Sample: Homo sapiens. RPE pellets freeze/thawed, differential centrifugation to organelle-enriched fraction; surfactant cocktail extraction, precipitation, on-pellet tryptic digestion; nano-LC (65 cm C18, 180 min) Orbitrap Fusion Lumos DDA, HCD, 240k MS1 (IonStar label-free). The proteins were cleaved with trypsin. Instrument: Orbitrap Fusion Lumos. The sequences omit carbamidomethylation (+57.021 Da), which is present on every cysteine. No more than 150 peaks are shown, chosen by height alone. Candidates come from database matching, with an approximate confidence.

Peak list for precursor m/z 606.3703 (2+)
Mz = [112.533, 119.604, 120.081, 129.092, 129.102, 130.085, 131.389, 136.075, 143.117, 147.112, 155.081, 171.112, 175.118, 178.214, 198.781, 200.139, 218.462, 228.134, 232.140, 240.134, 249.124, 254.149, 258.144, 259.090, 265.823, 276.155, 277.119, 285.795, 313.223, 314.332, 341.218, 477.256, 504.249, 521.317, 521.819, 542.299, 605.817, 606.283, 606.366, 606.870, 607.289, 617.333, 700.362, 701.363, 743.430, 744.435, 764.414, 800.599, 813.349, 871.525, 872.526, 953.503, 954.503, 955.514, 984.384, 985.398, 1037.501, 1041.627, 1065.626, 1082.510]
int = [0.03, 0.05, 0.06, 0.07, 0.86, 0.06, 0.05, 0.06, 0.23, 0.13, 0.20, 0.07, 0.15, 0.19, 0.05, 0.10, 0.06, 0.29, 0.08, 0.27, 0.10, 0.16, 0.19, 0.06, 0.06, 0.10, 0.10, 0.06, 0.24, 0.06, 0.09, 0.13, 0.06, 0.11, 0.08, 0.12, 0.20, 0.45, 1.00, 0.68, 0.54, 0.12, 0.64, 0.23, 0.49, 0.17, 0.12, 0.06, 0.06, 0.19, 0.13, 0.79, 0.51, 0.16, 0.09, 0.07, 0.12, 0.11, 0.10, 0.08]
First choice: GLGLKPEKLEK
Match probability: 0.99
Competing matches: none close
Chemical formula: C55H98N14O16 | Calculated monoisotopic mass: 1210.7285 Da | Share of listed intensity explained: 46% | Bond coverage: 6 of 10 | Protein: Lysophosphatidylcholine acyltransferase 1 (LPCAT1, Q8NF37) | Location: 340-350 | Protein's organism: Homo sapiens | Residues whose order the peaks leave open: G1-L2, P6-L9
Assigned peaks: y1-H2O = 129.10 | y1-NH3 = 130.09 | a2 = 143.12 | y1 = 147.11 | b2 = 171.11 | a3 = 200.14 | b3 = 228.13 | y2-H2O = 258.14 | y2 = 276.16 | a4 = 313.22 | b4 = 341.22 | y9(2+) = 521.32 | y9(2+) M+1 = 521.82 | parent(2+) = 606.37 | parent(2+) M+1 = 606.87 | y6 = 743.43 | y6 M+1 = 744.44 | y7 = 871.53 | y7 M+1 = 872.53 | y9 = 1041.63 | b10 = 1065.63